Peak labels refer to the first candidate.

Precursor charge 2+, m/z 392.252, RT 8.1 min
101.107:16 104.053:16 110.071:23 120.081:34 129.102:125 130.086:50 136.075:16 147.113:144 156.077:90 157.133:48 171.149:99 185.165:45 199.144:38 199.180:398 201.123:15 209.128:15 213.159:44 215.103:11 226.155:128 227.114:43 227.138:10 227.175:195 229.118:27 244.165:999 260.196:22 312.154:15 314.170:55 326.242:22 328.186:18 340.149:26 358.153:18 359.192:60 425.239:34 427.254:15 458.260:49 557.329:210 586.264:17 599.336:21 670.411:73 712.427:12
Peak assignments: 147.113 [y1]; 244.165 [y2]; 359.192 [y3]; 458.260 [y4]; 557.329 [y5]; 670.411 [y6]; 227.175 [b2]; 326.242 [b3]; 129.102 [y1-H2O]; 130.086 [y1-NH3]; 226.155 [y2-H2O]; 227.138 [y2-NH3]; 199.180 [a2]; 171.149 [internal-VV-CO]; 185.165 [internal-LV-CO]; 199.144 [internal-VV]; 213.159 [internal-LV]; 215.103 [internal-VD]; 312.154 [internal-VDP]; 314.170 [internal-VVD]; 427.254 [internal-LVVD]; 101.107 [immonium K]
Best candidate: LLVVDPK
Conf.: 50%
Lower-ranked matches: LIVVDPK (50%)
I/L variants: identical fragment masses.
Measured neutral mass: 782.489 Da

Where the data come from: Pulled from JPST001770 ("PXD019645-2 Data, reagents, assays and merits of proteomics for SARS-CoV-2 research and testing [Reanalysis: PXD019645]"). The study provides deep-scale proteomes of cell lines used in SARS-CoV-2 research (Calu-3, Caco-2, ACE2-transfected A549 and Vero E6) and follows proteome changes in Vero E6 cells on viral infection. It also builds spectral libraries for DIA and PRM assays of SARS-CoV-2 proteins. Proteins were proteolysed with trypsin. The experiment used Orbitrap Fusion Lumos as its mass spectrometer.